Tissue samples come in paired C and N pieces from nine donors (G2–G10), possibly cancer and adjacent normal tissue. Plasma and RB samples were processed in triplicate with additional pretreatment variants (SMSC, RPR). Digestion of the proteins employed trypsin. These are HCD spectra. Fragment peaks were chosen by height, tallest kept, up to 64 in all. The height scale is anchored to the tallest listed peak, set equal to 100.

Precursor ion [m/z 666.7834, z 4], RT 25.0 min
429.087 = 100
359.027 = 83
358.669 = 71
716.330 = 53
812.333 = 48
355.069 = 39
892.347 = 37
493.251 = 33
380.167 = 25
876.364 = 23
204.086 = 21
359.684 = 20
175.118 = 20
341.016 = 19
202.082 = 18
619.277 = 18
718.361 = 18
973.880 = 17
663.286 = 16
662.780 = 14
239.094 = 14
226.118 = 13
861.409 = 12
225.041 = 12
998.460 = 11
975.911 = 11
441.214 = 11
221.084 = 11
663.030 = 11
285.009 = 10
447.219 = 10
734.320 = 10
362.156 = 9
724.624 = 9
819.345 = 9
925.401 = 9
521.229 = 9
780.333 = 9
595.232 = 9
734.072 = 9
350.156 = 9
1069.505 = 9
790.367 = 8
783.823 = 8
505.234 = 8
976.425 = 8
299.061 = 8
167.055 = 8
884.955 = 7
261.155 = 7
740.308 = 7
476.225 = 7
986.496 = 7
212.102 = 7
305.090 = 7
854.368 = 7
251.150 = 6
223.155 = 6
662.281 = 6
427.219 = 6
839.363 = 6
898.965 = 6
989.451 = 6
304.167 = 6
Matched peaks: 812.333 y15++, 892.347 y16++, 493.251 b4, 380.167 b3, 359.684 b6++, 175.118 y1, 718.361 b6, 973.880 y17++, 861.409 y9-CH4SO, 998.460 y10-CH4SO, 441.214 b7++, 362.156 b3-H2O, 724.624 y19+++, 925.401 y9, 521.229 b8++, 780.333 y15-CH4SO++, 595.232 y16+++, 1069.505 y11-CH4SO, 790.367 y8-CH4SO, 783.823 y14++, 740.308 y13++, 476.225 b4-NH3, 305.090 C(cam)GS internal, 854.368 y8, 662.281 parent-H2O++++
Sequence: NQHIPQYC(cam)GSC(cam)WAHASTSAM(ox)ADR
P(correct): 90%
Lower-ranked matches: n/a
PTMs: carbamidomethylation on C8, carbamidomethylation on C11 and oxidation on M20
Elemental formula: C109H162N36O37S3
Calculated mass: 2663.1064 Da
Share of listed intensity explained: 34%
Bond coverage: 10 of 22
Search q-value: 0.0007
Measured neutral mass: 2663.104 Da
Order not fixed by the main ion series: N1-H3, P5-Q6, C11-H14, S16-D22